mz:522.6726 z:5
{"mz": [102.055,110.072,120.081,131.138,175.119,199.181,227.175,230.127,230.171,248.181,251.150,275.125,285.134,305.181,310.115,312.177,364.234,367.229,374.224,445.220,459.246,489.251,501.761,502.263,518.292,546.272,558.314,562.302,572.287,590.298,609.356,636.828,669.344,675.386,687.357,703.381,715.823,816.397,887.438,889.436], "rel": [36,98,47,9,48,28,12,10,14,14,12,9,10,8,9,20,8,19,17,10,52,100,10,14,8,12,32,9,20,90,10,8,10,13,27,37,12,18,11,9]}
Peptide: TKSGDTLLLLHHGDFSAEEVFHR
ID confidence: fairly confident, 90%
Chemical formula: C116H177N33O36; Precursor mass error: +8.9 ppm; Organism: Homo sapiens; Order not shown by the fragments: T1-H11, H12-S16
Assignments: 102.06 (imm. E), 110.07 (imm. H), 120.08 (imm. F), 175.12 (y1), 199.18 (internal LL-CO), 227.18 (internal LL), 230.13 (y3(2+)), 251.15 (internal LH), 275.13 (internal HH), 285.13 (internal FH), 310.12 (internal HGD), 312.18 (y2), 364.23 (internal LLH), 459.25 (y3), 558.31 (y4), 669.34 (y5-H2O), 687.36 (y5), 715.82 (y12(2+)), 816.40 (y6), 887.44 (y7)

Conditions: The sample analysed here came from Homo sapiens. Fragmentation mode: HCD.